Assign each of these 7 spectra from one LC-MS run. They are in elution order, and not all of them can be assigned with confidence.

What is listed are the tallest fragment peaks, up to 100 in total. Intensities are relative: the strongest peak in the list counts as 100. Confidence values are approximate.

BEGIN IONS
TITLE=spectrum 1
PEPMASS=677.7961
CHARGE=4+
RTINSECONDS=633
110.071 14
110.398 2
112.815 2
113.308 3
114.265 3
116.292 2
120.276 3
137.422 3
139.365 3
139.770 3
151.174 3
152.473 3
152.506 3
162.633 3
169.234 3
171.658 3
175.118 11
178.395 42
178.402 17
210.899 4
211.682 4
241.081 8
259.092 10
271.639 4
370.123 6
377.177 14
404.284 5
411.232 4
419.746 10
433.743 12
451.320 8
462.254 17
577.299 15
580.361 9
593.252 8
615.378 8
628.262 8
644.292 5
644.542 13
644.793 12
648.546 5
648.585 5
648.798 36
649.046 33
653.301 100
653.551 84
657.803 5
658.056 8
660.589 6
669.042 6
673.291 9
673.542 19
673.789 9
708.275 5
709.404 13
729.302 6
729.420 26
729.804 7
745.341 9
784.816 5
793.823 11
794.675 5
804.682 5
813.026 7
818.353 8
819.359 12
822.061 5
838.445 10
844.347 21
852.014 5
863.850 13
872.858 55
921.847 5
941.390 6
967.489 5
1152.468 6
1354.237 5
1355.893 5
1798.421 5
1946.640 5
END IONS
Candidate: [TMTpro]-VGPGNHGTEGSGGERHS[Phospho]DTDSDR
Assignment confidence: moderate
Other possibilities: [TMTpro]-VGPGNHGTEGS[Phospho]GGERHSDTDSDR [very weak]
Localization is not certain.
Protein's organism: Homo sapiens
Explained peaks for the first candidate:
110.071	H immonium
175.118	y1
377.177	y3
404.284	b1
433.743	b6++
462.254	b7++
577.299	b9++
593.252	y5
615.378	b4
653.301	prec-H3PO4++++
653.551	prec-H3PO4++++ isotope
660.589	y18+++
673.291	prec-H2O++++
673.542	prec-NH3++++
673.789	prec-NH3++++ isotope
708.275	y6
729.302	y14-H3PO4++
729.420	b5
729.804	y14-H3PO4++ isotope
793.823	y15-H3PO4++
844.347	y16-H3PO4++
872.858	y17-H3PO4++
921.847	y17++
941.390	y18-H3PO4++

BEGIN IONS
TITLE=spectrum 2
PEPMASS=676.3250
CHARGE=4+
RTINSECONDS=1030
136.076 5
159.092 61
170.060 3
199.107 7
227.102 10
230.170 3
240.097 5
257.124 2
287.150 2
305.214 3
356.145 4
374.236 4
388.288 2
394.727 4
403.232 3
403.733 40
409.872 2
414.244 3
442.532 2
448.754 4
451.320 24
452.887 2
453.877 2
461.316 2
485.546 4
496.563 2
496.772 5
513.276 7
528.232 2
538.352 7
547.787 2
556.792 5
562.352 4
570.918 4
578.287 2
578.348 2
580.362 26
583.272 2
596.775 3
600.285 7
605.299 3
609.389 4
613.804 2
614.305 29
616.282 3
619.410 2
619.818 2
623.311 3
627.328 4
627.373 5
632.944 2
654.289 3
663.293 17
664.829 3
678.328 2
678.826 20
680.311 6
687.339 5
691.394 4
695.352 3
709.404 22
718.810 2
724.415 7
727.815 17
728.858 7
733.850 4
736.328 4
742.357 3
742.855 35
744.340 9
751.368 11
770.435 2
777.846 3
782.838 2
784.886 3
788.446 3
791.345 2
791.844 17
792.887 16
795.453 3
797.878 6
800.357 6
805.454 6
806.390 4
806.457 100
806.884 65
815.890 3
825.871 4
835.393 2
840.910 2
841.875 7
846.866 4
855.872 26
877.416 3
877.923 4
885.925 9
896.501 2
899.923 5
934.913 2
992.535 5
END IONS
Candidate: [TMTpro]-RGHTAS[Phospho]ESDEQQWPEEK[TMTpro]
Assignment confidence: strong
Bond coverage: 10 of 16
Protein's organism: Homo sapiens
Order not fixed by the main ion series: G2-A5, S6-D9
Explained peaks:
159.092	W immonium
199.107	int(PE-CO)
227.102	int(PE)
257.124	int(QQ)
305.214	intact tag
356.145	int(PEE)
394.727	y4-H2O++
403.733	y4++
414.244	b5++
442.532	b9+++
448.754	b6-H3PO4++
451.320	y1
461.316	b1
485.546	b10+++
496.772	y5++
513.276	b7-H3PO4++
528.232	b11+++
556.792	b8-H3PO4++
562.352	y2-H2O
570.918	b12+++
580.362	y2
596.775	b8-H2O++
614.305	b9-H3PO4++
632.944	b13+++
654.289	b9-H2O++
663.293	b9++
678.826	b10-H3PO4++
691.394	y3-H2O
709.404	y3
718.810	b10-H2O++
727.815	b10++
742.855	b11-H3PO4++
782.838	b11-H2O++
788.446	y4-H2O
791.844	b11++
806.457	y4
806.884	b12-H3PO4++
846.866	b12-H2O++
855.872	b12++
896.501	b6-H3PO4
899.923	b13-H3PO4++
992.535	y5

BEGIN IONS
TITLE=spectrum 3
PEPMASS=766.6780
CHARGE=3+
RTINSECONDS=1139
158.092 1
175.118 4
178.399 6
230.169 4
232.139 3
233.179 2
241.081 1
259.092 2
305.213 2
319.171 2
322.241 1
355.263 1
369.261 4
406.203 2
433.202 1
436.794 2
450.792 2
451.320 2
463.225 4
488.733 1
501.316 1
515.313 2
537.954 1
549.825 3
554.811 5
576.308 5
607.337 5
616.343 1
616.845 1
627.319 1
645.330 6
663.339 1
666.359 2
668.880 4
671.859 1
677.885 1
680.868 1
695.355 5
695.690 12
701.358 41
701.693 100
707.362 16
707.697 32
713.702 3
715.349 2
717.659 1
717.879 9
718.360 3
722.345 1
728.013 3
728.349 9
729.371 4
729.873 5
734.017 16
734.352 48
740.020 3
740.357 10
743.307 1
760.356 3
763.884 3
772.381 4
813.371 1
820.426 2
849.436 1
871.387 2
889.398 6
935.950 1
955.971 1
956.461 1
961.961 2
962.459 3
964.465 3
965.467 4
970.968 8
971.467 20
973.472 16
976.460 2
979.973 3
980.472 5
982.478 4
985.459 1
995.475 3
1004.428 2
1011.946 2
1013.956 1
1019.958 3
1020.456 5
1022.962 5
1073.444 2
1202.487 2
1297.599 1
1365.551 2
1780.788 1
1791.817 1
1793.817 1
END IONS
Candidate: [TMTpro]-K[TMTpro]YES[Phospho]DEDS[Phospho]LGSSGR
Assignment confidence: strong
Bond coverage: 10 of 13
Protein's organism: Homo sapiens
Order not fixed by the main ion series: S4-D7
Explained peaks:
158.092	y1-NH3
175.118	y1
232.139	y2
305.213	intact tag
319.171	y3
369.261	b1++
406.203	y4
450.792	b2++
463.225	y5
515.313	b3++
549.825	b4-H3PO4++
576.308	y6
607.337	b5-H3PO4++
645.330	y7-H3PO4
671.859	b6-H3PO4++
729.371	b7-H3PO4++
729.873	b7-H3PO4++ isotope
734.017	prec-H3PO4+++
743.307	y7
760.356	y8-H3PO4
889.398	y9-H3PO4
1004.428	y10-H3PO4

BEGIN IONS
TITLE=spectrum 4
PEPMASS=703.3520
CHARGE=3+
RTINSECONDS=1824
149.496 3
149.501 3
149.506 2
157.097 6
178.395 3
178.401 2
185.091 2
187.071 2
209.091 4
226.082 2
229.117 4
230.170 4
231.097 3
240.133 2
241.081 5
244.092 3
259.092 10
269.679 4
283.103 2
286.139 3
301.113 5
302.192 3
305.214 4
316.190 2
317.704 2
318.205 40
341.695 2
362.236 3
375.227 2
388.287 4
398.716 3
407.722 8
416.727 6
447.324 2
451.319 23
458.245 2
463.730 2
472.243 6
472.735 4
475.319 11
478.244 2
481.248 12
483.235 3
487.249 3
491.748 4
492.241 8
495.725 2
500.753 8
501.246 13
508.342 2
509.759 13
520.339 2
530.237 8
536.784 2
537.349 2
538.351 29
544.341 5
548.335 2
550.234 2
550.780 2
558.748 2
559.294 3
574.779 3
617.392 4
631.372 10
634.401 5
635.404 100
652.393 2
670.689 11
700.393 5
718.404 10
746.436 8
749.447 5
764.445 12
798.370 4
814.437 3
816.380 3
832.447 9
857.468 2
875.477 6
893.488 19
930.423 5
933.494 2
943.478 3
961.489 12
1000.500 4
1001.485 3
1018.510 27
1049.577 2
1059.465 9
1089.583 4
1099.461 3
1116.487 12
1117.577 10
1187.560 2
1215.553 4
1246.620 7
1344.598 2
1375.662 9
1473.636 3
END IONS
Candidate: [TMTpro]-GIS[Phospho]SSNEGVEEPSK[TMTpro]
Assignment confidence: strong
Other possibilities: [TMTpro]-GISS[Phospho]SNEGVEEPSK[TMTpro] [very weak]
Localization is not certain.
Bond coverage: 11 of 13
Protein's organism: Homo sapiens
Order not fixed by the main ion series: S3-S5
Explained peaks for the first candidate:
157.097	int(GV)
185.091	int(PS)
187.071	int(EG)
226.082	int(NE-H2O)
229.117	int(VE)
231.097	int(EE-CO)
241.081	int(EE-H2O)
244.092	int(NE)
259.092	int(EE)
269.679	y2++
283.103	int(NEG-H2O)
286.139	int(EGV)
301.113	int(NEG)
305.214	intact tag
318.205	y3++
362.236	b1
447.324	a2
451.319	y1
475.319	b2
520.339	y2-H2O
538.351	y2
544.341	b3-H3PO4
617.392	y3-H2O
631.372	b4-H3PO4
635.404	y3
670.689	prec-H3PO4+++
718.404	b5-H3PO4
746.436	y4-H2O
764.445	y4
798.370	b5-H2O
816.380	b5
832.447	b6-H3PO4
875.477	y5-H2O
893.488	y5
930.423	b6
961.489	b7-H3PO4
1018.510	b8-H3PO4
1049.577	y7
1059.465	b7
1099.461	b8-NH3
1116.487	b8
1117.577	b9-H3PO4
1187.560	a9
1215.553	b9
1246.620	b10-H3PO4
1344.598	b10
1375.662	b11-H3PO4
1473.636	b11

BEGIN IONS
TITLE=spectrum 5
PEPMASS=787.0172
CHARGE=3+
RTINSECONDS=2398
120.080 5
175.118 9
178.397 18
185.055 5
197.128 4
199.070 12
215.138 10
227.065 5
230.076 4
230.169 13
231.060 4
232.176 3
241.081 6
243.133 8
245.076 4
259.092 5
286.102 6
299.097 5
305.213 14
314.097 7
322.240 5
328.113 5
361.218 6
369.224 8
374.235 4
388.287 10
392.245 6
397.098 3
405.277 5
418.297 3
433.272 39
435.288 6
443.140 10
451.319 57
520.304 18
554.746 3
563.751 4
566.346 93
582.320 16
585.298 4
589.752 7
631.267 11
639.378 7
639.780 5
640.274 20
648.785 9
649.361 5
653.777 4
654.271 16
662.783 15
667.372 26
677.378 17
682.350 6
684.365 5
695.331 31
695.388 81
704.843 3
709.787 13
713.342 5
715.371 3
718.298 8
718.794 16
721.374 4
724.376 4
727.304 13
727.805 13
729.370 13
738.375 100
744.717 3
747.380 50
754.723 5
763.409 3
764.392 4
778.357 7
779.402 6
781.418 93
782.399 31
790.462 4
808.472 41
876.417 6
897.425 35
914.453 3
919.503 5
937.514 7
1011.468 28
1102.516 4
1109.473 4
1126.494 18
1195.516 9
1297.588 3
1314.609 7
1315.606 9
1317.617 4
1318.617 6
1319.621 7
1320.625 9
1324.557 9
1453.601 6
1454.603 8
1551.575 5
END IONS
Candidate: [TMTpro]-QSFDDNDS[Phospho]EELEDK[TMTpro]
Assignment confidence: very strong
Bond coverage: 12 of 13
Protein's organism: Homo sapiens
Order not fixed by the main ion series: S8-E9
Explained peaks:
120.080	F immonium
215.138	int(EL-CO)
227.065	int(ED-H2O)
230.076	int(DN)
231.060	int(DD)
241.081	int(EE-H2O)
243.133	int(EL)
245.076	int(ED)
259.092	int(EE)
305.213	intact tag
405.277	a1
433.272	b1
451.319	y1
520.304	b2
566.346	y2
639.378	a3
649.361	b3-H2O
667.372	b3
677.378	y3-H2O
695.388	y3
764.392	b4-H2O
782.399	b4
790.462	y4-H2O
808.472	y4
897.425	b5
919.503	y5-H2O
937.514	y5
1011.468	b6
1109.473	b7-NH3
1126.494	b7
1195.516	b8-H3PO4
1324.557	b9-H3PO4
1453.601	b10-H3PO4
1454.603	b10-H3PO4 isotope
1551.575	b10

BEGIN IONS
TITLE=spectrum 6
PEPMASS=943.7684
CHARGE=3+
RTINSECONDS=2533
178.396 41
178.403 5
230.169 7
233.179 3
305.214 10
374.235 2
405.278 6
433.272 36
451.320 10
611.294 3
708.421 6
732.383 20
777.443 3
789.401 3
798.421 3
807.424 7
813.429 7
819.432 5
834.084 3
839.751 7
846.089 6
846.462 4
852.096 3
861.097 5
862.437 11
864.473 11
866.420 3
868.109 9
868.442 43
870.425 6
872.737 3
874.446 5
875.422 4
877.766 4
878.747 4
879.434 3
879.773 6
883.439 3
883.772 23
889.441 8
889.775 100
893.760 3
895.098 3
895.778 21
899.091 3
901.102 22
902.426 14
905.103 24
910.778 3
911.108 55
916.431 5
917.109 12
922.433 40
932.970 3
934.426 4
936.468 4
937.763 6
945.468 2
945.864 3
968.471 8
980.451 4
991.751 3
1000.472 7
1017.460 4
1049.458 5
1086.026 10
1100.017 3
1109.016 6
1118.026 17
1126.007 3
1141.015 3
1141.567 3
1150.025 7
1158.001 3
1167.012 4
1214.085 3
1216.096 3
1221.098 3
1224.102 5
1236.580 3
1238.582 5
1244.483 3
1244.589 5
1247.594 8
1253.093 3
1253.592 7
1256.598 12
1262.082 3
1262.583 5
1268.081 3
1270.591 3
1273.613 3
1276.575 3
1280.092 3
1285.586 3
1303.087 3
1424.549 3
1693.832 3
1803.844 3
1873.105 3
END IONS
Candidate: [TMTpro]-QPSDGM[Oxidation]ERPSSLM[Oxidation]DSS[Phospho]QEK[TMTpro]
Assignment confidence: strong
Other possibilities: [TMTpro]-QPSDGM[Oxidation]ERPSSLM[Oxidation]DS[Phospho]SQEK[TMTpro] [very weak]
Localization is not certain.
Bond coverage: 8 of 18
Protein's organism: Homo sapiens
Order not fixed by the main ion series: P2-D4, M6-R8, P9-D14, Q17-E18
Explained peaks for the first candidate:
305.214	intact tag
405.278	a1
433.272	b1
451.320	y1
611.294	b8++
708.421	y3
732.383	b4
777.443	y4-H3PO4
789.401	b5
864.473	y5-H3PO4
875.422	y4
911.108	prec-H3PO4+++
922.433	prec-CH4SO+++
934.426	b14++
937.763	prec-H2O+++
1000.472	y15-H3PO4++
1017.460	y15-CH4SO++
1049.458	y15++
1150.025	y18-H3PO4++
1803.844	b14-CH4SO

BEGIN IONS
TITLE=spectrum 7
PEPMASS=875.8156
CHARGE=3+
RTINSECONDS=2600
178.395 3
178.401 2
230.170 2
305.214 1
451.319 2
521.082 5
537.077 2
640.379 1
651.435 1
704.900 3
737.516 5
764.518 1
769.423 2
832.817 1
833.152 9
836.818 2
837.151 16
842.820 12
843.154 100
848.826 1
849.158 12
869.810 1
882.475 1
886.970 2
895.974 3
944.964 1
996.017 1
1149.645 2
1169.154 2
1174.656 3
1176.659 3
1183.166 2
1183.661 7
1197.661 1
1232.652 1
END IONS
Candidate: [TMTpro]-K[TMTpro]PSS[Phospho]EERETEISLK[TMTpro]
Assignment confidence: weak
Other possibilities: [TMTpro]-K[TMTpro]PS[Phospho]SEERETEISLK[TMTpro] [weak]
Localization is not certain.
Protein's organism: Homo sapiens
Explained peaks for the first candidate:
305.214	intact tag
451.319	y1
640.379	y8++
651.435	y3
704.900	y9++
737.516	b1
764.518	y4
769.423	y10++
843.154	prec-H3PO4+++
869.810	prec-H2O+++
882.475	b10-H3PO4++
895.974	y13-H3PO4++
944.964	y13++

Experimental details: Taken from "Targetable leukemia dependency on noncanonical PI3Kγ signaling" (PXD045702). The sample derives from Homo sapiens. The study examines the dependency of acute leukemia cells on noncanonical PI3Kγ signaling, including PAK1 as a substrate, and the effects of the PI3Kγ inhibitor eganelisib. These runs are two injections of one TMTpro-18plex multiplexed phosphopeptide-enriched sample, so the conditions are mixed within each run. Recorded for this sample: extract: phosphopeptide enrichment (Fe-NTA). The enzyme used for digestion was trypsin. Data were collected with HCD fragmentation on Orbitrap Fusion Lumos.